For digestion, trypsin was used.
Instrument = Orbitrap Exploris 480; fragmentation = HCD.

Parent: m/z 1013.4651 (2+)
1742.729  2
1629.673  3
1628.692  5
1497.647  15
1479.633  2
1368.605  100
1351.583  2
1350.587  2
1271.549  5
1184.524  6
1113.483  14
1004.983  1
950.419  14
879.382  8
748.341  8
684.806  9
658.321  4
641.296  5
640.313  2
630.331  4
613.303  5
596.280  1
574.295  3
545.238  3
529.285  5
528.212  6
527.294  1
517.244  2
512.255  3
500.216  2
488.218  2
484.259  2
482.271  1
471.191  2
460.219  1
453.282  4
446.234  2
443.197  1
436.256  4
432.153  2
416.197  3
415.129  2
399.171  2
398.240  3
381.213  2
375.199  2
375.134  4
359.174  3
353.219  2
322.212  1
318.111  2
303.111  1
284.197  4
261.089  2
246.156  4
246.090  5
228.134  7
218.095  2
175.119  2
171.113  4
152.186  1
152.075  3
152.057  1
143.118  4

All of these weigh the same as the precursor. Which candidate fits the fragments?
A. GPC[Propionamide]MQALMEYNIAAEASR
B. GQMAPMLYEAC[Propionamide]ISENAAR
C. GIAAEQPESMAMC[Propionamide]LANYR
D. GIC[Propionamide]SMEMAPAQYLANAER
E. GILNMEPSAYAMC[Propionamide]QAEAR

Candidate E. b and y ions with a match: 1 for A, 2 for B, 2 for C, 3 for D and 21 for E.

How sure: highly likely
Peak identities: 143.12 a2, 171.11 b2, 175.12 y1, 218.10 int NM-CO, 228.13 int LN, 246.09 int NM, 246.16 y2, 261.09 int ME, 284.20 b3, 303.11 int C[Propionamide]Q, 359.17 int LNM, 375.13 int NME, 375.20 y3, 381.21 b4-NH3, 398.24 b4, 446.23 y4, 488.22 int LNME, 512.26 b5-NH3, 529.29 b5, 574.30 y5, 630.33 a6, 640.31 b6-H2O, 641.30 b6-NH3, 658.32 b6, 684.81 y12++, 748.34 y6, 879.38 y7, 950.42 y8, 1113.48 y9, 1184.52 y10, 1271.55 y11, 1350.59 y12-H2O, 1351.58 y12-NH3, 1368.61 y12, 1479.63 y13-H2O, 1497.65 y13, 1628.69 y14, 1742.73 y15